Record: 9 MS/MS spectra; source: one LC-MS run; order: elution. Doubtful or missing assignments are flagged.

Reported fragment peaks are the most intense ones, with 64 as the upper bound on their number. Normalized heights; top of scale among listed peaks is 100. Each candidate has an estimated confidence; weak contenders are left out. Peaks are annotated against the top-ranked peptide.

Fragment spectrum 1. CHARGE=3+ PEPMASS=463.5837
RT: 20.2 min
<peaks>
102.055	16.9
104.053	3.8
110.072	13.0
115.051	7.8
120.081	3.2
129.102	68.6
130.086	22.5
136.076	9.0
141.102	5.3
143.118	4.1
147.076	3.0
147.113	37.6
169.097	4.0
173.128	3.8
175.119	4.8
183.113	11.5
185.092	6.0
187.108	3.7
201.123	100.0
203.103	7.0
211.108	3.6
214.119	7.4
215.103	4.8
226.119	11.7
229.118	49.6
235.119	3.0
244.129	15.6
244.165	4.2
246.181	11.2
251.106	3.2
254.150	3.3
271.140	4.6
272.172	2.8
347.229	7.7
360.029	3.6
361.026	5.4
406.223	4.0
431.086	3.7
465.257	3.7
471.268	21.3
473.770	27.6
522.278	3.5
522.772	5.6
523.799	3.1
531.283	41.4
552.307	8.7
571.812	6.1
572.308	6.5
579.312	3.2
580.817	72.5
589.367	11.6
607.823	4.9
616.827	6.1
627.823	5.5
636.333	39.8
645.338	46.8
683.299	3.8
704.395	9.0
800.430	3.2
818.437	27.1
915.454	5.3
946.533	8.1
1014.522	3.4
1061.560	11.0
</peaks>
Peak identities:
147.113	y1
246.181	y2
347.229	y3
589.367	y4
704.395	y5
818.437	y6
946.533	y7
473.770	y7++
1061.560	y8
531.283	y8++
580.817	y9++
645.338	y10++
229.118	b2
129.102	y1-H2O
130.086	y1-NH3
800.430	y6-H2O
465.257	y7-NH3++
522.278	y8-H2O++
522.772	y8-NH3++
571.812	y9-H2O++
572.308	y9-NH3++
636.333	y10-H2O++
211.108	b2-H2O
201.123	a2
187.108	int VD-CO
215.103	int VD
244.129	int DK
102.055	imm. E
Best candidate: VEVDKNDK[+114.0429]TVK (99%)
Calculated mass: 1387.7307 Da
Mass error: -1.0 ppm
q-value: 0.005
Source protein: Heat shock protein 90 (hsp-90, Q18688)

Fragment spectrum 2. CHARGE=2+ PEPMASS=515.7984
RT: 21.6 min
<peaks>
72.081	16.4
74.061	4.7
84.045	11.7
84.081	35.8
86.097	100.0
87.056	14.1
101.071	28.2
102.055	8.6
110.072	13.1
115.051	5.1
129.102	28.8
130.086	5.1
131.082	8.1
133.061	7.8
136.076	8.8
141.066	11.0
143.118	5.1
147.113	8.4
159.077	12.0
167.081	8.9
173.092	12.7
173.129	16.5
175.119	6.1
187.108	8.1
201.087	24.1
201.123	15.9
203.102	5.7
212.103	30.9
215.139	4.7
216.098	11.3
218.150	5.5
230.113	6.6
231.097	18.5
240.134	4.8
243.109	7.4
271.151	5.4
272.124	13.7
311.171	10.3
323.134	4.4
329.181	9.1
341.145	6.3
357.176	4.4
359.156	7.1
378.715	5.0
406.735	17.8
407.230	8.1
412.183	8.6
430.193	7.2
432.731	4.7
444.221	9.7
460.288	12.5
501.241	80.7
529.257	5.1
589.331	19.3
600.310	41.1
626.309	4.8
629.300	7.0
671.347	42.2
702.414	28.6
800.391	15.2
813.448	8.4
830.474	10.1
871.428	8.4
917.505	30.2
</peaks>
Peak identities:
147.113	y1
218.150	y2
460.288	y3
589.331	y4
702.414	y5
830.474	y6
917.505	y7
201.123	b2
329.181	b3
813.448	b6
407.230	b6++
129.102	y1-H2O
130.086	y1-NH3
406.735	y6-H2O++
311.171	b3-H2O
173.129	a2
84.045	imm. E-H2O
84.081	imm. K-NH3
86.097	imm. L/I
101.071	imm. Q
102.055	imm. E
Best candidate: ISQLEK[+114.0429]AK (98%)
Calculated mass: 1029.5819 Da
Mass error: +0.4 ppm
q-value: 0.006
Source protein: Paramyosin (unc-15, P10567)

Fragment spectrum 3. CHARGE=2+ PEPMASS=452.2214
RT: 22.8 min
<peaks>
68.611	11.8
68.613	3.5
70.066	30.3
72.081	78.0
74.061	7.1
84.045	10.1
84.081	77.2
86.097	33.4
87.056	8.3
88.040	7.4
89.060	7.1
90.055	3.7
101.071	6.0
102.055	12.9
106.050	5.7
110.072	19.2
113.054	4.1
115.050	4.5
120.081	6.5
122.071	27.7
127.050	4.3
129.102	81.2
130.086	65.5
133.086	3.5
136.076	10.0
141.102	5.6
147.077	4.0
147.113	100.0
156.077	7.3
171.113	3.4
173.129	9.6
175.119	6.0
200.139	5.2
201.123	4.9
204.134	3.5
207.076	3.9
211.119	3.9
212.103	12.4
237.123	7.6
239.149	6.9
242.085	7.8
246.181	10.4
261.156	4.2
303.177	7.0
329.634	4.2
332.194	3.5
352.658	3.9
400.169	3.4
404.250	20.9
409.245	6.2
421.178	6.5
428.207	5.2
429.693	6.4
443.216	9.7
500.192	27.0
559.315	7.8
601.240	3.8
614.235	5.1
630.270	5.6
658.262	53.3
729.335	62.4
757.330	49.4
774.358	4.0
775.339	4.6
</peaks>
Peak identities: -
Best candidate: no confident match

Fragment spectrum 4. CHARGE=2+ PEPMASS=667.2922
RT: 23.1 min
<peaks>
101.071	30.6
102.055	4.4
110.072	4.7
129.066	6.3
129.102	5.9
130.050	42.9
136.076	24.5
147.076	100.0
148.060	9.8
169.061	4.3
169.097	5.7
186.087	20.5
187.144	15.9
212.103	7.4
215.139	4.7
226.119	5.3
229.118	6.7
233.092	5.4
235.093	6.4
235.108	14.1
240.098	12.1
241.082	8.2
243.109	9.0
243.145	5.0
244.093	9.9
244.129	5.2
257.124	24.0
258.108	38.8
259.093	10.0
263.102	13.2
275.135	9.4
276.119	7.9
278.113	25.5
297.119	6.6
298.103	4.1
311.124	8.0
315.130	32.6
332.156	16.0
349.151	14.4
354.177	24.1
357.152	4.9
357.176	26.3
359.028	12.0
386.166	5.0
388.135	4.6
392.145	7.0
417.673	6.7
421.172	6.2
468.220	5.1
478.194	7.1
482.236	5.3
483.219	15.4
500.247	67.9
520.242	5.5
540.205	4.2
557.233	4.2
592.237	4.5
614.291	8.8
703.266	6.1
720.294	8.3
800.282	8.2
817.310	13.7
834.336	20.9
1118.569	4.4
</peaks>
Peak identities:
147.076	y1
275.135	y2
332.156	y3
500.247	y5
614.291	y6
278.113	b2
349.151	b3
478.194	b4
592.237	b5
720.294	b6
834.336	b7
129.066	y1-H2O
130.050	y1-NH3
257.124	y2-H2O
258.108	y2-NH3
315.130	y3-NH3
386.166	y4-NH3
483.219	y5-NH3
703.266	b6-NH3
817.310	b7-NH3
169.097	int PA
186.087	int NA
212.103	int NP
226.119	int PAG
243.109	int NQ
244.093	int EN
354.177	int PAGQ
357.152	int NQN
101.071	imm. Q
102.055	imm. E
136.076	imm. Y
Best candidate: YNAENQNPAGQQ (99%)
Calculated mass: 1332.5695 Da
Mass error: +0.3 ppm
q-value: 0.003
Source protein: Dosage compensation protein dpy-30 (dpy-30, Q10661)

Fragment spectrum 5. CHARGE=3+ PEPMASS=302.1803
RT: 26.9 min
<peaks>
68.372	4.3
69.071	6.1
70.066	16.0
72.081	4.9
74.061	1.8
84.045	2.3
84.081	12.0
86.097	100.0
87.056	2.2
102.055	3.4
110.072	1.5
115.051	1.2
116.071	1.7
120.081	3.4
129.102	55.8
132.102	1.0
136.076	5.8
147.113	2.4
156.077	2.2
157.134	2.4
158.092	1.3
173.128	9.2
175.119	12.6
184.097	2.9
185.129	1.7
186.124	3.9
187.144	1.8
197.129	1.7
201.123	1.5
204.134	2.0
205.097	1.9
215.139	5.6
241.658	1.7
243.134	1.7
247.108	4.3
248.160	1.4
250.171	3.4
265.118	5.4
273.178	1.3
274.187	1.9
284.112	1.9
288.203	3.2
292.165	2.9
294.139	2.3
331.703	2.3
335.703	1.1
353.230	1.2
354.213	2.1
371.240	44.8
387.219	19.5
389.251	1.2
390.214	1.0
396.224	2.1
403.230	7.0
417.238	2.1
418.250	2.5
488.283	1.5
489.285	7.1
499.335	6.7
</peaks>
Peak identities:
175.119	y1
274.187	y2
371.240	y3
186.124	y3++
499.335	y4
250.171	y4++
331.703	y5++
396.224	y6++
243.134	b2
158.092	y1-NH3
353.230	y3-H2O
354.213	y3-NH3
241.658	y4-NH3++
387.219	y6-H2O++
215.139	a2
197.129	int PV
292.165	int YK
488.283	int YKPV
70.066	imm. P
72.081	imm. V
84.045	imm. E-H2O
84.081	imm. K-NH3
86.097	imm. L/I
102.055	imm. E
136.076	imm. Y
Best candidate: IEYKPVR (95%)
Calculated mass: 903.5178 Da
Mass error: +1.4 ppm
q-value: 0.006
Source protein: Protein F37C4.5 (F37C4.5, O44400)

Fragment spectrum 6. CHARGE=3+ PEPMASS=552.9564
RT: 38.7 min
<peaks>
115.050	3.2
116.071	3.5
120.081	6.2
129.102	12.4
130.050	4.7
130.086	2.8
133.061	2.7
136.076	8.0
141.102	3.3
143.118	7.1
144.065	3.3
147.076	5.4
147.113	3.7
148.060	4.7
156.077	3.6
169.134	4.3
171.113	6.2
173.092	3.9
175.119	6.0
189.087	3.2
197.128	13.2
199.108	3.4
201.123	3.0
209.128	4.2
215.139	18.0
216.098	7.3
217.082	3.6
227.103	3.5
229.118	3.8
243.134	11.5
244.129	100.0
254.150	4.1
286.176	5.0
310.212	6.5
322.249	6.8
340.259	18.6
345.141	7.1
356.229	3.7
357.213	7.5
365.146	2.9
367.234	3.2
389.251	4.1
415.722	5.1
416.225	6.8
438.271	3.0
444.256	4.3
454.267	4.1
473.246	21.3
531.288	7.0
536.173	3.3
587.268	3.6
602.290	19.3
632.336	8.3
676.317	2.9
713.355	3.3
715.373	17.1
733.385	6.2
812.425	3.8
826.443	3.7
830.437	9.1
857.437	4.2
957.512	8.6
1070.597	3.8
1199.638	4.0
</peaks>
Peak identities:
175.119	y1
416.225	y4
473.246	y5
602.290	y6
715.373	y7
957.512	y8
1070.597	y9
1199.638	y10
243.134	b2
587.268	b5
215.139	a2
345.141	int ESQ
Best candidate: IESQEIK[+114.0429]LEGGPSR (99%)
Calculated mass: 1655.8479 Da
Mass error: -0.3 ppm
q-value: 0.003
Source protein: Protein SYS1 homolog (CELE_T03F1.12, Q8I7G0)

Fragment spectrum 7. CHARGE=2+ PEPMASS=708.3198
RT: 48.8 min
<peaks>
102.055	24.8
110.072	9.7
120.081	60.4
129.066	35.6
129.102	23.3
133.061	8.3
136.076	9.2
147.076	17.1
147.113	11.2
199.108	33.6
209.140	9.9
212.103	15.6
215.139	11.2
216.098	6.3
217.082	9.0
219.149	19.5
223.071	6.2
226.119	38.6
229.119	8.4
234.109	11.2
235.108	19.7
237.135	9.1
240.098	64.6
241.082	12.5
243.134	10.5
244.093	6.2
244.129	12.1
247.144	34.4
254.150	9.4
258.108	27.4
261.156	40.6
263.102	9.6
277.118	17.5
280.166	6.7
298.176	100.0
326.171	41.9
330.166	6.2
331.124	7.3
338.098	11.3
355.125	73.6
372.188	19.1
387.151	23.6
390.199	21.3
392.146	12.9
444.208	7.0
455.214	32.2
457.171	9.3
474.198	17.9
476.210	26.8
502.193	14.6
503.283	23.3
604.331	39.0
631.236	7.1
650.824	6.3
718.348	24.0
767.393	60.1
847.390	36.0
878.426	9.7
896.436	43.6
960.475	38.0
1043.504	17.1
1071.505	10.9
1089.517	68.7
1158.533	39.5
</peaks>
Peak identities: -
Best candidate: none found

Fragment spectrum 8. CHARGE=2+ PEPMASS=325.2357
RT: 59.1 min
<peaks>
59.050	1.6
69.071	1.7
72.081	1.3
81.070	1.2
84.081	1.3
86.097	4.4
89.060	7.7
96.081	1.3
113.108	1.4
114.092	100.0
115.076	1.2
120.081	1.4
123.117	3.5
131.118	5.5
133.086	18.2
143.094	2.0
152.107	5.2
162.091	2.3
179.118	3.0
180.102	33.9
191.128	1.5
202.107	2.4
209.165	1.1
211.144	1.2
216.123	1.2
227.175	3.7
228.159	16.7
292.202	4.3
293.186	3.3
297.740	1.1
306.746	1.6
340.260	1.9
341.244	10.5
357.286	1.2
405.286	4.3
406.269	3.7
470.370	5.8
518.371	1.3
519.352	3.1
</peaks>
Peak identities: -
Best candidate: unidentified

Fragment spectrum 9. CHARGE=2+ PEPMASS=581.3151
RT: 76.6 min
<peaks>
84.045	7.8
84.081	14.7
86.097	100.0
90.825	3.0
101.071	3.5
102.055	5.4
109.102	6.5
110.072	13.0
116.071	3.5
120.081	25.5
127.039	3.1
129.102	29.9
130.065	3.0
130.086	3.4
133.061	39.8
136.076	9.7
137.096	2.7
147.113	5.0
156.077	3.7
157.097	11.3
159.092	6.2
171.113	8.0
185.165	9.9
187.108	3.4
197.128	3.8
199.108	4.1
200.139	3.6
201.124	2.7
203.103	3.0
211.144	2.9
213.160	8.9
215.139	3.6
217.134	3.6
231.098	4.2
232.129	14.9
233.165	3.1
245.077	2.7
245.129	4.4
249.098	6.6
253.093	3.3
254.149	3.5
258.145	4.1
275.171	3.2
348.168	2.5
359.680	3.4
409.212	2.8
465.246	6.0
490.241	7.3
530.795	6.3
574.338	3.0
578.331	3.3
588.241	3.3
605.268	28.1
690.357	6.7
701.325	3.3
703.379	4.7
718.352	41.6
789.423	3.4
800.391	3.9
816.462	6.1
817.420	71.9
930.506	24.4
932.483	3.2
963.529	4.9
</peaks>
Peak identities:
147.113	y1
275.171	y2
574.338	y4
703.379	y5
816.462	y6
963.529	y7
530.795	y8++
199.108	b2
129.102	y1-H2O
130.086	y1-NH3
258.145	y2-NH3
171.113	a2
84.045	imm. E-H2O
84.081	imm. K-NH3
86.097	imm. L/I
101.071	imm. Q
102.055	imm. E
120.081	imm. F
159.092	imm. W
Best candidate: TPFLEWIQK (90%)
Calculated mass: 1160.6230 Da
Mass error: -6.3 ppm
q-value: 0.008
Source protein: Putative aminopeptidase-2 (T16G12.1, Q22531)

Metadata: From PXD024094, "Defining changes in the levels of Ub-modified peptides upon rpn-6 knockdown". organism=Caenorhabditis elegans. Proteins were cut into peptides with trypsin. For these measurements the instrument was Q Exactive HF and fragmentation was done by HCD.